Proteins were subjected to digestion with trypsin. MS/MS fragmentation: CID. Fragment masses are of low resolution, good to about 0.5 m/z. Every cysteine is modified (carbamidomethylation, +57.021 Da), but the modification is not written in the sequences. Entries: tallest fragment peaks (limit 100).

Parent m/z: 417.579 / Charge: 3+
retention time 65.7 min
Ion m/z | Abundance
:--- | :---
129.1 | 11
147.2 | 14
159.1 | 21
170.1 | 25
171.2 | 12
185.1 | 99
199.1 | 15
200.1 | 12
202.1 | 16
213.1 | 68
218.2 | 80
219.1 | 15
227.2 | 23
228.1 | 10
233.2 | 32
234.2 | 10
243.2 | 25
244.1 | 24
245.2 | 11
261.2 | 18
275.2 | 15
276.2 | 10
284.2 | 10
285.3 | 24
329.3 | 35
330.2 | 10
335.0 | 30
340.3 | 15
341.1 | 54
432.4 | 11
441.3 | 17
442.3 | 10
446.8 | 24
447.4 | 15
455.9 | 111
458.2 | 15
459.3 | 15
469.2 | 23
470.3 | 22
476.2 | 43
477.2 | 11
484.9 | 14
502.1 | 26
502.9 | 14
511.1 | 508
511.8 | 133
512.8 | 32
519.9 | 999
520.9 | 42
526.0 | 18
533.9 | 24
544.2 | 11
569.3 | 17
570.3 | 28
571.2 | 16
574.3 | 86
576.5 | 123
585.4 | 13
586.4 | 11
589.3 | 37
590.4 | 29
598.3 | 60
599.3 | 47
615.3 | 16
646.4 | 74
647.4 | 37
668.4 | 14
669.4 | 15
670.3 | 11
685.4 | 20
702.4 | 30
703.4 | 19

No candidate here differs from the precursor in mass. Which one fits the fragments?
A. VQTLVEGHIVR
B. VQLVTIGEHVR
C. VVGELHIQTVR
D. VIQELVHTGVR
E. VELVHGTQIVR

Candidate D. How many b and y ions match? 7 for A, 5 for B, 3 for C, 11 for D and 4 for E.

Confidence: 0.98
Ions assigned:
- y9++, 519.9
- y10++, 576.5
- y8++, 455.9
- a2, 185.1
- b2, 213.1
- y5++, 285.3